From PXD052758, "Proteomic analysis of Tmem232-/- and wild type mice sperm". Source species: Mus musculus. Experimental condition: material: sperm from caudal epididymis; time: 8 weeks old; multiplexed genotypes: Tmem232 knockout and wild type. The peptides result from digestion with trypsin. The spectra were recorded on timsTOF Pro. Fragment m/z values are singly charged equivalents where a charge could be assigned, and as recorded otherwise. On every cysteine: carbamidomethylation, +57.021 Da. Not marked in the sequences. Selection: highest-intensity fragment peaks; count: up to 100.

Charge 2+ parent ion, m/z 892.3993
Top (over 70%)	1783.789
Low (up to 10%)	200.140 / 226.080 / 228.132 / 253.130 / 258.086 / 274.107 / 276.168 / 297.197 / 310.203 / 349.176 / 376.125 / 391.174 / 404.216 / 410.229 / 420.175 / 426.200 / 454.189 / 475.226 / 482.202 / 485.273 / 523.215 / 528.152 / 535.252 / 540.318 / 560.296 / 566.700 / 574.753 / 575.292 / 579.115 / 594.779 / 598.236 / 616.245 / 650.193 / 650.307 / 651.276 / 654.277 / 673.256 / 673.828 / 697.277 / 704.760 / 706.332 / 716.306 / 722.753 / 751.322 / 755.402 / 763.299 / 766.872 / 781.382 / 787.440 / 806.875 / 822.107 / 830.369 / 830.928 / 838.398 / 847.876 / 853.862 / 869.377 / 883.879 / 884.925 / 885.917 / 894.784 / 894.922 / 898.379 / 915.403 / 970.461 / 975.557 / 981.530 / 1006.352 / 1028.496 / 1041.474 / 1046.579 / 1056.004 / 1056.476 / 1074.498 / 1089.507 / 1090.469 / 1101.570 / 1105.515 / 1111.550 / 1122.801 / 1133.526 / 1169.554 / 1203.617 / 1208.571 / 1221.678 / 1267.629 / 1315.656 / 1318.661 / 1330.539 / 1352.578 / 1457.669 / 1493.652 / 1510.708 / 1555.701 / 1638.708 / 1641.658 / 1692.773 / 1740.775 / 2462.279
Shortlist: not identified
Precursor neutral mass: 1782.784 Da